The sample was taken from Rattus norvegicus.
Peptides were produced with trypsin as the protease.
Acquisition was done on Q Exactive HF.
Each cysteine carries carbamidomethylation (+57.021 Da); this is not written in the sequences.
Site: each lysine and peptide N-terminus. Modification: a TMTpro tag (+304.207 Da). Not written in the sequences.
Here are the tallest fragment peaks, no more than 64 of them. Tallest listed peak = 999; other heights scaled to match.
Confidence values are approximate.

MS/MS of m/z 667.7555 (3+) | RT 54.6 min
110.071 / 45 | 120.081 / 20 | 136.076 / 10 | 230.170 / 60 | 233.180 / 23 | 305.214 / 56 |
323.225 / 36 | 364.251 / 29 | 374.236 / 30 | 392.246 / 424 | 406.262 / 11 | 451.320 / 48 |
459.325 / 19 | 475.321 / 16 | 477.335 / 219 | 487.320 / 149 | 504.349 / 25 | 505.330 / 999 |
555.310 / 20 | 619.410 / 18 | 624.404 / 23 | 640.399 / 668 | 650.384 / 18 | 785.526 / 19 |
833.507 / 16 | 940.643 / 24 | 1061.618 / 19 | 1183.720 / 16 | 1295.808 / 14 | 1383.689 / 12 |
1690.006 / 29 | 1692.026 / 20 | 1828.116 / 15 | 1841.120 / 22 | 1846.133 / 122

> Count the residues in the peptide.
Residue count: 10.

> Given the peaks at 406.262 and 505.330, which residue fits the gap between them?
Here the gap is 99.068, a match for valine (V) with its residue mass of 99.068.

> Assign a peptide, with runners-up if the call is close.
  TVSLQIDGKK (prob. 0.99)

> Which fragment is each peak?
  451.320 y1
  940.643 y3
  406.262 b1
  505.330 b2
  833.507 b5
  1061.618 b7
  640.399 y6-NH3^2
  487.320 b2-H2O
  477.335 a2
  305.214 tag ion

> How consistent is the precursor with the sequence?
Calculated m/z 667.7557 implies an error of -0.2 ppm.

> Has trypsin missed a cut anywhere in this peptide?
1, after K9.

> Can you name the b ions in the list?
b1, b2, b5 and b7.